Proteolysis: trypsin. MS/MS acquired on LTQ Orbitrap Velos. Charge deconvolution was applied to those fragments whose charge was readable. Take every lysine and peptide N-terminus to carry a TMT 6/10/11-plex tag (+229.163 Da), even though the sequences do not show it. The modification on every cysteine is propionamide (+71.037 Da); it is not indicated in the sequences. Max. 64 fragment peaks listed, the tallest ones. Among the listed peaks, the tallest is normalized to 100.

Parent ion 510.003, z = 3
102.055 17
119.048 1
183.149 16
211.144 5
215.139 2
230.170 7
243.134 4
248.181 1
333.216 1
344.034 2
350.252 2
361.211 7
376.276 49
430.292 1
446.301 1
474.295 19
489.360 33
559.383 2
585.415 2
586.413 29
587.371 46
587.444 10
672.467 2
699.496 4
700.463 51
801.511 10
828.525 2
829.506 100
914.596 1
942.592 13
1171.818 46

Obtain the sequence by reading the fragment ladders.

The neutral mass calculated from the precursor m/z 510.003 and charge 3+ is 1526.987 Da.

y ions: C-terminus first, starting mass water plus a proton (19.018):
y1 376.276: +357.258 = K(+229.16)
y2 489.360: +113.084 = L/I
y3 586.413: +97.053 = P
y4 699.496: +113.083 = L/I
Interval from the last y ion to the full peptide (MH+): 828.50 = unidentified residues

The b series is read from the N-terminus and starts from a proton (1.007):
b1 361.211: +360.204 = M with the terminal +229.16
b2 474.295: +113.084 = L/I
b4 700.463: +226.168 = maybe L/I + L/I
b5 829.506: +129.043 = E
b6 942.592: +113.086 = L/I
The last b ion falls 567.39 short of MH+ minus water, which corresponds to unidentified residues

These singly charged ions give only part of the sequence: ML{226.168}ELPLK. L = Leu or Ile.

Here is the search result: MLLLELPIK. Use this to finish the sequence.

LL accounts for the 226.168 gap (calc. 226.168).
Total: 1526.988 Da calculated, 1526.987 Da from the precursor.

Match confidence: almost certain
Annotated peaks: {"b5": 829.506, "b4": 700.463, "y1": 376.276, "y2": 489.360, "y3": 586.413, "b2": 474.295, "immonium E": 102.055, "LP-CO internal": 183.149, "b6": 942.592, "a5": 801.511, "b1": 361.211, "whole tag": 230.170, "LP internal": 211.144, "LE internal": 243.134, "y4": 699.496, "a3": 559.383, "y4(2+)": 350.252, "a4": 672.467, "LE-CO internal": 215.139, "a6": 914.596, "a2": 446.301, "a1": 333.216}